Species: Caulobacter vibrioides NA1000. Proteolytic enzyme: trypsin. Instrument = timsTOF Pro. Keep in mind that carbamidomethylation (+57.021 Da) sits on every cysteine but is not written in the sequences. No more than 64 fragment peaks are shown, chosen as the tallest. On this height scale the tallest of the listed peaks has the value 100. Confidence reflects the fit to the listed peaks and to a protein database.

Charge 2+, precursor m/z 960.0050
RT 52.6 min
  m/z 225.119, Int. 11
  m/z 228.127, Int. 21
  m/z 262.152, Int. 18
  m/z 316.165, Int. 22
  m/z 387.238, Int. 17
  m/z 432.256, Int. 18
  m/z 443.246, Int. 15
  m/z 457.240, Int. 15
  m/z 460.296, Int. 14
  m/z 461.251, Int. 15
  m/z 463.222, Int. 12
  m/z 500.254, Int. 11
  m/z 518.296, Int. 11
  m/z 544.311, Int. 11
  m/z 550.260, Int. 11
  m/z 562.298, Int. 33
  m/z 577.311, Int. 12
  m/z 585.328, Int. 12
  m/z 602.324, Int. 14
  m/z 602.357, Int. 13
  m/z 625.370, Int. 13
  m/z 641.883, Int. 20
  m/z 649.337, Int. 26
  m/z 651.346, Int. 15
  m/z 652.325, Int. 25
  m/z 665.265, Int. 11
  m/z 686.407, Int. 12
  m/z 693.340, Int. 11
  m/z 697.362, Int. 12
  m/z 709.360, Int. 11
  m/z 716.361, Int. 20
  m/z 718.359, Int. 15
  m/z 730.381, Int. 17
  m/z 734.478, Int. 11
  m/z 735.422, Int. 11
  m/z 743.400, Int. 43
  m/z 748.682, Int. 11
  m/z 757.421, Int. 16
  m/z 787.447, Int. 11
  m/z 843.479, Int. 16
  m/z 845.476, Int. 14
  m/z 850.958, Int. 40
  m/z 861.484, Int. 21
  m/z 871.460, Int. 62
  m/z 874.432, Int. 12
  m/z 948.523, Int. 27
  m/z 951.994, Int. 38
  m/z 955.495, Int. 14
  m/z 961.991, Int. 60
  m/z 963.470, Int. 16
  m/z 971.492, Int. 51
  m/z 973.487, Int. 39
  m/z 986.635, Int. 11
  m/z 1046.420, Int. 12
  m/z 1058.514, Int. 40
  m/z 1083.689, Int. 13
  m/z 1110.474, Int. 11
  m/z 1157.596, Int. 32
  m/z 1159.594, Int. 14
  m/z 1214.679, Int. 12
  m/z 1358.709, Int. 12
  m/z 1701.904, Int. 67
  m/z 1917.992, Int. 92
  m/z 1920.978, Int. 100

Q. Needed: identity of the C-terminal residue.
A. Arginine, written R.

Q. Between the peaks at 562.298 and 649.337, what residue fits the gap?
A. The two peaks differ by 87.039; this matches serine (S), residue mass 87.032.

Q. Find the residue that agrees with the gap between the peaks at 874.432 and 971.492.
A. Gap 97.060: proline (P), residue mass 97.053.

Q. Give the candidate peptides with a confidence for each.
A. FAPFVSLVSPGSNAADLAR
Estimated probability: 0.99

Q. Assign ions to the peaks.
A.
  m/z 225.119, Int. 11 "unassigned"
  m/z 228.127, Int. 21 "unassigned"
  m/z 262.152, Int. 18 "unassigned"
  m/z 316.165, Int. 22 "b(3)"
  m/z 387.238, Int. 17 "unassigned"
  m/z 432.256, Int. 18 "unassigned"
  m/z 443.246, Int. 15 "unassigned"
  m/z 457.240, Int. 15 "y(4)-NH3"
  m/z 460.296, Int. 14 "unassigned"
  m/z 461.251, Int. 15 "unassigned"
  m/z 463.222, Int. 12 "unassigned"
  m/z 500.254, Int. 11 "unassigned"
  m/z 518.296, Int. 11 "unassigned"
  m/z 544.311, Int. 11 "int PFVSL"
  m/z 550.260, Int. 11 "unassigned"
  m/z 562.298, Int. 33 "b(5)"
  m/z 577.311, Int. 12 "unassigned"
  m/z 585.328, Int. 12 "unassigned"
  m/z 602.324, Int. 14 "unassigned"
  m/z 602.357, Int. 13 "unassigned"
  m/z 625.370, Int. 13 "unassigned"
  m/z 641.883, Int. 20 "unassigned"
  m/z 649.337, Int. 26 "b(6)"
  m/z 651.346, Int. 15 "unassigned"
  m/z 652.325, Int. 25 "unassigned"
  m/z 665.265, Int. 11 "unassigned"
  m/z 686.407, Int. 12 "unassigned"
  m/z 693.340, Int. 11 "unassigned"
  m/z 697.362, Int. 12 "unassigned"
  m/z 709.360, Int. 11 "unassigned"
  m/z 716.361, Int. 20 "unassigned"
  m/z 718.359, Int. 15 "unassigned"
  m/z 730.381, Int. 17 "y(7)"
  m/z 734.478, Int. 11 "unassigned"
  m/z 735.422, Int. 11 "unassigned"
  m/z 743.400, Int. 43 "unassigned"
  m/z 748.682, Int. 11 "unassigned"
  m/z 757.421, Int. 16 "unassigned"
  m/z 787.447, Int. 11 "unassigned"
  m/z 843.479, Int. 16 "b(8)-H2O"
  m/z 845.476, Int. 14 "unassigned"
  m/z 850.958, Int. 40 "y(17) 2+"
  m/z 861.484, Int. 21 "b(8)"
  m/z 871.460, Int. 62 "unassigned"
  m/z 874.432, Int. 12 "y(9)"
  m/z 948.523, Int. 27 "b(9)"
  m/z 951.994, Int. 38 "unassigned"
  m/z 955.495, Int. 14 "unassigned"
  m/z 961.991, Int. 60 "unassigned"
  m/z 963.470, Int. 16 "unassigned"
  m/z 971.492, Int. 51 "y(10)"
  m/z 973.487, Int. 39 "unassigned"
  m/z 986.635, Int. 11 "unassigned"
  m/z 1046.420, Int. 12 "unassigned"
  m/z 1058.514, Int. 40 "y(11)"
  m/z 1083.689, Int. 13 "unassigned"
  m/z 1110.474, Int. 11 "unassigned"
  m/z 1157.596, Int. 32 "y(12)"
  m/z 1159.594, Int. 14 "unassigned"
  m/z 1214.679, Int. 12 "unassigned"
  m/z 1358.709, Int. 12 "unassigned"
  m/z 1701.904, Int. 67 "unassigned"
  m/z 1917.992, Int. 92 "unassigned"
  m/z 1920.978, Int. 100 "unassigned"

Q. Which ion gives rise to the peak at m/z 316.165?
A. Ion: b(3). m/z: 316.165. Corresponds to the first 3 residues (FAP), charge 1+.